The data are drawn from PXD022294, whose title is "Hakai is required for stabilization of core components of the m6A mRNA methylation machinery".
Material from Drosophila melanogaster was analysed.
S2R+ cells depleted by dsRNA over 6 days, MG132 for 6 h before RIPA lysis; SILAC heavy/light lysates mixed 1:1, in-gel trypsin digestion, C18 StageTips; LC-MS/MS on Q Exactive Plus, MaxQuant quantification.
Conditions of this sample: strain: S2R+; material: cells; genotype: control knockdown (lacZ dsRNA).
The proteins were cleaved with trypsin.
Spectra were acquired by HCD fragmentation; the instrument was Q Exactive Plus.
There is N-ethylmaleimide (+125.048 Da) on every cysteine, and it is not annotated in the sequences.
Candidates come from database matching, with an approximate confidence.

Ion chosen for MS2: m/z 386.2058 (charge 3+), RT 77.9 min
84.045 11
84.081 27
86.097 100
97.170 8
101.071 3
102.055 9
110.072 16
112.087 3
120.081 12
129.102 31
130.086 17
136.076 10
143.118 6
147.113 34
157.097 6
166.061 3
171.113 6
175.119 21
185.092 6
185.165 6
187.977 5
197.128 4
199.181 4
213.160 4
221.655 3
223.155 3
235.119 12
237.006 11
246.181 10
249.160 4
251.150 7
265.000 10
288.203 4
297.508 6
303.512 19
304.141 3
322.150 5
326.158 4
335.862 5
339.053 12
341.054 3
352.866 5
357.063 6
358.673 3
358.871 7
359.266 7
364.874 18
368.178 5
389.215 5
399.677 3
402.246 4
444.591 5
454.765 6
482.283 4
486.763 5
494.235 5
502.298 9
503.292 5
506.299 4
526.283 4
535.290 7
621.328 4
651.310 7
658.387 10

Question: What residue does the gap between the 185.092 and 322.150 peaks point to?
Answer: Spacing 137.058 -> histidine (H), residue mass 137.059.

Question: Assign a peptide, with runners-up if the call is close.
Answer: {"SPHLTDM(+15.99)LVK": 0.99}

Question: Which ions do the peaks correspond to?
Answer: 147.113 y1+, 246.181 y2+, 359.266 y3+, 506.299 y4+, 621.328 y5+, 486.763 y8++, 535.290 y9++, 185.092 b2+, 322.150 b3+, 651.310 b6+, 326.158 b6++, 399.677 b7++, 129.102 y1-H2O+, 130.086 y1-NH3+, 454.765 y8-CH4SO++, 503.292 y9-CH4SO++, 526.283 y9-H2O++, 304.141 b3-H2O+, 157.097 a2+, 364.874 parent-CH4SO+++, 84.081 K-NH3 immonium, 86.097 L/I immonium, 110.072 H immonium

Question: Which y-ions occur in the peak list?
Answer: y1, y2, y3, y4, y5, y8 and y9.